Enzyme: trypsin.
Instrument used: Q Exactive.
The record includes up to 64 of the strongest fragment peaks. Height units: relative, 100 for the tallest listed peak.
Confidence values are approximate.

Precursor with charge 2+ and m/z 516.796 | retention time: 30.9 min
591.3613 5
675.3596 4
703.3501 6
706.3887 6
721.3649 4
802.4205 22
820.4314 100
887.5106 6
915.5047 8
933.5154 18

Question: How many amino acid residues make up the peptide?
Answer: 9 residues in total.

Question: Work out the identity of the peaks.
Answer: 591.3613 y5, 706.3887 y6 +D, 820.4314 y7 +N, 933.5154 y8 +I, 802.4205 b7, 915.5047 b8 +I, 887.5106 a8

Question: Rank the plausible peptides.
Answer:
#1 VINDRFGIV, very strong

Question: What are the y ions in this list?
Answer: y5, y6, y7 and y8.

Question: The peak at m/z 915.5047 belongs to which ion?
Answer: The ion observed at m/z 915.5047 is b8. It represents the first 8 residues (VINDRFGI), charge 1+.

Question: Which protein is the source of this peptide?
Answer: Glyceraldehyde-3-phosphate dehydrogenase GAPC2, cytosolic (GAPC2, Q9FX54), residues 167 to 175 (shared; other genes: 6).

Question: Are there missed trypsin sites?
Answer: The count is 1, after R5.